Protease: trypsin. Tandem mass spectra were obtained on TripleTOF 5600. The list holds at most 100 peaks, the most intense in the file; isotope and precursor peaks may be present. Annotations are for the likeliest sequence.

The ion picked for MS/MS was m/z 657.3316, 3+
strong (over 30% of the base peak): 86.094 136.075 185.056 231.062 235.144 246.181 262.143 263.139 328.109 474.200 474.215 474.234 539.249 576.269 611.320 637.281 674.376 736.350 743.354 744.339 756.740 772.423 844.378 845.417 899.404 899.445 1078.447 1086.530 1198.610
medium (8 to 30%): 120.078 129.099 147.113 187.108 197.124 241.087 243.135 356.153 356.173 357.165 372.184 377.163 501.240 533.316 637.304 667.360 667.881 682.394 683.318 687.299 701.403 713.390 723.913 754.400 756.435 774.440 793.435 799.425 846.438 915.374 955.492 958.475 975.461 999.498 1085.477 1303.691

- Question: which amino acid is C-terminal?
  Residue: lysine (K).

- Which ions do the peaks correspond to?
    147.113 y1
  262.143 y2
  377.163 y3
  474.215 y4
  637.281 y5
  736.350 y6
  899.404 y7
  1198.610 y10
  372.184 b3
  576.269 b5
  241.087 b2-H2O
  501.240 b4-H2O
  86.094 imm. L/I
  136.075 imm. Y

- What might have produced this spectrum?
  EEIFGPVLSVYVYPDDK
Posterior probability: 0.99
Other possibilities: none found

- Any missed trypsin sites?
  Count: 0.